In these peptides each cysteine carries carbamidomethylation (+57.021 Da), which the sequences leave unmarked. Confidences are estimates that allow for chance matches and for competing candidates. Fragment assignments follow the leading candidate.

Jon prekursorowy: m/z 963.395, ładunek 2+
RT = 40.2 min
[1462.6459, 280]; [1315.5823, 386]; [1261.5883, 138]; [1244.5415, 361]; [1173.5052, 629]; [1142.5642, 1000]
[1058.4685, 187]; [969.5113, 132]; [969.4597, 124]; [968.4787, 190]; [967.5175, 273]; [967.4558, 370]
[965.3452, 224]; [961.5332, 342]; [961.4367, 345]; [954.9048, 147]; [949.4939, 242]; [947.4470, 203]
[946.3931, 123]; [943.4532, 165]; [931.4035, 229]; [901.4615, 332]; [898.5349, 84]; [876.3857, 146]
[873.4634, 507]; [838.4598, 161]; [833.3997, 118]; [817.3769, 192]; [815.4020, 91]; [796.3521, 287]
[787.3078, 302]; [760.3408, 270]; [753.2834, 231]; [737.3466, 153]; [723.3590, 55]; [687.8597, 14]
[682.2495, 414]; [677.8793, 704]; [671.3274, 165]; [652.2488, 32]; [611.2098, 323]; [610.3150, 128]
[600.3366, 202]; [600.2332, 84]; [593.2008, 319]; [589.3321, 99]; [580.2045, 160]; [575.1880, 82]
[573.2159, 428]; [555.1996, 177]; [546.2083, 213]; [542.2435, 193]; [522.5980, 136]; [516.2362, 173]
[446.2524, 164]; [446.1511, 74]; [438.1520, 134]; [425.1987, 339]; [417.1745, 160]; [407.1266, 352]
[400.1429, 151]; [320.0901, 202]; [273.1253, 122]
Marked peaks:
1173.5052,y9
682.2495,b7
1315.5823,y11
1244.5415,y10
407.1266,b4
425.1987,y3
611.2098,b6
593.2008,b6-H2O
1462.6459,y12
760.3408,y13++
753.2834,b8
965.3452,b10-H2O
320.0901,b3
1058.4685,y8
943.4532,y7
400.1429,b5-CH4SO
815.4020,y6
Assignment: GM(+15.99)DSGFAADDQYNLYDK - 0.99
Modified residues: oxidation on M2 | Explained intensity: 33% | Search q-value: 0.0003 | Measured neutral mass: 1924.775 Da

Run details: The sample analysed here came from Arabidopsis thaliana. Sample details: extract: IgG bead affinity purification, in-gel tryptic digest. Digestion of the proteins employed trypsin. The experiment used maXis as its mass spectrometer.